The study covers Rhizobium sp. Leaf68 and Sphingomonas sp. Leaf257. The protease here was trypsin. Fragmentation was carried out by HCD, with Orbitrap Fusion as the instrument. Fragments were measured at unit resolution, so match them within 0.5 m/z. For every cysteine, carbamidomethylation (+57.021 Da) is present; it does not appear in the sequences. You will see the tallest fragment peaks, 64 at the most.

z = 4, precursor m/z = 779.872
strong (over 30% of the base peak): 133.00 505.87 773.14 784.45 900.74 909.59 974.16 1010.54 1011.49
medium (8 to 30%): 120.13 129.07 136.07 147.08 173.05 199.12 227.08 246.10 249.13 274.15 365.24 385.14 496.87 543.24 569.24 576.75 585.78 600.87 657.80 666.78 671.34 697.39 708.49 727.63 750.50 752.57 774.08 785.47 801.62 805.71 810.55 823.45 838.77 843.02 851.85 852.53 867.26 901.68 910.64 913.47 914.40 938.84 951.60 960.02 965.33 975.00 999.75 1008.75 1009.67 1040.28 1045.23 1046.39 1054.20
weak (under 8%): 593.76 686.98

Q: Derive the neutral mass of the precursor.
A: 3115.459 Da, calculated as (m/z − 1.00728) × 4.

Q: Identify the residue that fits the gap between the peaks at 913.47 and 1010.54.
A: Taking the difference yields 97.07, in agreement with proline (P), residue mass 97.05.

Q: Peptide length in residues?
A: Number of residues: 26.

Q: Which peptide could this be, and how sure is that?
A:
1) QRELLELFRETETGDECPESQGFFAK, probability 0.99

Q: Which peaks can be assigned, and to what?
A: [(909.59, "b15++"), (505.87, "y9++"), (974.16, "b16++"), (1010.54, "y9"), (773.14, "b12++"), (784.45, "y7"), (1011.49, "y9 M+1"), (900.74, "b15-H2O++"), (1054.20, "b17++"), (823.45, "b13++"), (569.24, "y5"), (851.85, "b14++ or y15++"), (585.78, "y10++"), (147.08, "y1"), (120.13, "F immonium"), (129.07, "y1-H2O"), (697.39, "y6"), (913.47, "y8"), (365.24, "y3"), (785.47, "y7 M+1"), (914.40, "y8 M+1"), (593.76, "b9++")]

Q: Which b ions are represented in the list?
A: b9, b12, b13, b15, b16 and b17.

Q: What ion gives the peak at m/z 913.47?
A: m/z 913.47, ion y8, the last 8 residues (ESQGFFAK), charge 1+.

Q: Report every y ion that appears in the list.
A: y1, y3, y5, y6, y7, y8, y9 and y10.

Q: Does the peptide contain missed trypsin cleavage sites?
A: 2 missed, following R2 and R9.